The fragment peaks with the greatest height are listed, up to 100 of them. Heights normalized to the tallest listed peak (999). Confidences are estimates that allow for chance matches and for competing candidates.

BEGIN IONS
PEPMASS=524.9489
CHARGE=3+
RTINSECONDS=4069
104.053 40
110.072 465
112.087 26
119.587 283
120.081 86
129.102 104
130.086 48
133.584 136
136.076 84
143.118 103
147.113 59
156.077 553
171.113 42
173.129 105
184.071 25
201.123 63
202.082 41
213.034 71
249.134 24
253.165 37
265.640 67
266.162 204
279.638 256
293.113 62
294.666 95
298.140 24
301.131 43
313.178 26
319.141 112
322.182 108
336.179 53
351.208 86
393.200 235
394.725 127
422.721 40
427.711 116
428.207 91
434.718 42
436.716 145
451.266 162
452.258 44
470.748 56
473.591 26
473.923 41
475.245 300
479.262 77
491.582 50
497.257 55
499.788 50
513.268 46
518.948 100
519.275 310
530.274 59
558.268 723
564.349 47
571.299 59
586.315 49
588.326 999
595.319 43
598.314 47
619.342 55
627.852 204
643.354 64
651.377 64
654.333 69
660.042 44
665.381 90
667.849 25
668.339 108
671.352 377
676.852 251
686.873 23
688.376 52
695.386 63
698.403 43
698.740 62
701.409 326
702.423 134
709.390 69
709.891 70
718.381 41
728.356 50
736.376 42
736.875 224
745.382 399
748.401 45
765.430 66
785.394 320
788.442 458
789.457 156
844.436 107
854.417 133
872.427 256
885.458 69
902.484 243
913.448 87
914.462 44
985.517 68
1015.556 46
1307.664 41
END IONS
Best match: unidentified
Precursor neutral mass: 1571.825 Da

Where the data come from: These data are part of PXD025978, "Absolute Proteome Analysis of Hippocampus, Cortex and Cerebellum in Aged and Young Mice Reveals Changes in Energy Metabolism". The sample is from Mus musculus. Sample conditions: strain: C57BL/10J; extract: SDS lysate, MED FASP LysC and trypsin digest. Proteins were digested with trypsin. Fragmentation by HCD; spectra measured on Q Exactive HF.